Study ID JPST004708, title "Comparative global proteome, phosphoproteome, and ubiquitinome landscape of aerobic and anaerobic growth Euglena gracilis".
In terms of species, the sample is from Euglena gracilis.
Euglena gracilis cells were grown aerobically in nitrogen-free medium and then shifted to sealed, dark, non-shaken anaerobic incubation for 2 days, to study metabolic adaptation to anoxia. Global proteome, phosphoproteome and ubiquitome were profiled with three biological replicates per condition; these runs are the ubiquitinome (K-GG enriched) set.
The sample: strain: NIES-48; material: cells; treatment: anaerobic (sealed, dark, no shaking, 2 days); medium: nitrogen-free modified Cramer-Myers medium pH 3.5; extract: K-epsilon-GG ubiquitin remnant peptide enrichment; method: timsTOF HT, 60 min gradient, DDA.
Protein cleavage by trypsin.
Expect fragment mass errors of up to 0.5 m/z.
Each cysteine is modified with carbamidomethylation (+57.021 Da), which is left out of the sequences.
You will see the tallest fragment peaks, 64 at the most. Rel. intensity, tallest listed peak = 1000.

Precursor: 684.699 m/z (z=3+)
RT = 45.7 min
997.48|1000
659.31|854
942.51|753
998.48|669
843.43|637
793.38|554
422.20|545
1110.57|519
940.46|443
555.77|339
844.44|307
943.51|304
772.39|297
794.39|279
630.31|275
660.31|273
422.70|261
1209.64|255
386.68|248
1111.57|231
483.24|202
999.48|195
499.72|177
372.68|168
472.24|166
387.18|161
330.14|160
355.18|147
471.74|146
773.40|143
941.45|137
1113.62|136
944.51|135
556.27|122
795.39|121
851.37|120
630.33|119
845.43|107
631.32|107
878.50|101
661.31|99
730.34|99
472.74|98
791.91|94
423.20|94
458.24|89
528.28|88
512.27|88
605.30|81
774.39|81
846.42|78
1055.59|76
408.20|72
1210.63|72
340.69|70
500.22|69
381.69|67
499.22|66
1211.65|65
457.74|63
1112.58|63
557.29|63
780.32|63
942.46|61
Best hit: NGRLAM(ox)IAVLGFYFQHAK, 0.99
Modified residues: oxidation on M6
Theoretical neutral mass: 2051.0775 Da
Cleavages seen: 11 of 17
Precursor neutral mass: 2051.075 Da
Order not fixed by the main ion series: N1-A5, H16-K18
Matched peaks: y8 = 997.48, b6 = 659.31, b9 = 942.51, y8 13C = 998.48, b8 = 843.43, y6 = 793.38, b8++ = 422.20, y9 = 1110.57, y7 = 940.46, y9++ = 555.77, b8 13C = 844.44, b9 13C = 943.51, b7 = 772.39, y6 13C = 794.39, y5 = 630.31, b6 13C = 660.31, y10 = 1209.64, b7++ = 386.68, y9 13C = 1111.57, y4 = 483.24, b9++ = 472.24, b6++ = 330.14, y3 = 355.18, b7 13C = 773.40, y7 13C = 941.45, b10++ = 528.28, b5 = 512.27, y10++ = 605.30, b10 = 1055.59, y10 13C = 1210.63, y8++ = 499.22